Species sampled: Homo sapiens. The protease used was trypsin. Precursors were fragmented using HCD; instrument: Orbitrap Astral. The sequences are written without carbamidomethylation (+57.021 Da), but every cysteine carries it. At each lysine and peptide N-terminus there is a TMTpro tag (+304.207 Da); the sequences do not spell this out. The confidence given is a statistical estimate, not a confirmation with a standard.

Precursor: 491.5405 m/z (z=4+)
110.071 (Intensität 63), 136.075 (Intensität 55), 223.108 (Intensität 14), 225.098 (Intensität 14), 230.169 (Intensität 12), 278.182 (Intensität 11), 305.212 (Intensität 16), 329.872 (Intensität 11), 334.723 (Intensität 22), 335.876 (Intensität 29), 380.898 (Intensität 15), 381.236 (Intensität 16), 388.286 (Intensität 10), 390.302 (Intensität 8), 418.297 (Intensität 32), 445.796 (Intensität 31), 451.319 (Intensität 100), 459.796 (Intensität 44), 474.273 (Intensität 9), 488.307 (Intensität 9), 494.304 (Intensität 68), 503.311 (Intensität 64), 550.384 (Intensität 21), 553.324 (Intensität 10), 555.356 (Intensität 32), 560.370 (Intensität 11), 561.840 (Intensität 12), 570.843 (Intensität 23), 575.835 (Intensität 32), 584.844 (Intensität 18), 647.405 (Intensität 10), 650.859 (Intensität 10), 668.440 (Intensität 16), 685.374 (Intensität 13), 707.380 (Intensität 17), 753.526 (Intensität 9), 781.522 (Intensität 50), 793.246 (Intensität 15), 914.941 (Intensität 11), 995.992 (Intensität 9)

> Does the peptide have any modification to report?
No reportable modification.

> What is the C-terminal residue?
Lysine (K).

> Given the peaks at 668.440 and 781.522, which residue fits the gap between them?
The distance between the peaks is 113.082, which fits the residue mass of leucine or isoleucine (L/I), 113.084.

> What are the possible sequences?
* LHLLHSYMNVK - 99%

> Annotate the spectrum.
110.071 -> Imm-H | 136.075 -> Imm-Y | 225.098 -> internal HS | 278.182 -> b2^2+ | 305.212 -> tag ion | 334.723 -> b3^2+ | 335.876 -> b6^3+ | 390.302 -> a1 | 418.297 -> b1 | 451.319 -> y1 | 459.796 -> b5^2+ | 494.304 -> b6-H2O^2+ | 503.311 -> b6^2+ | 550.384 -> y2 | 555.356 -> b2 | 575.835 -> b7-H2O^2+ | 584.844 -> b7^2+ | 647.405 -> y3-NH3 | 668.440 -> b3 | 707.380 -> b9^2+ | 753.526 -> a4 | 781.522 -> b4

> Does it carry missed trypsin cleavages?
Zero missed sites.

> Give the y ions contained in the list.
y1 and y2.

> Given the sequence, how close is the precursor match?
Using the theoretical m/z of 491.5415, one obtains an error of -2.1 ppm.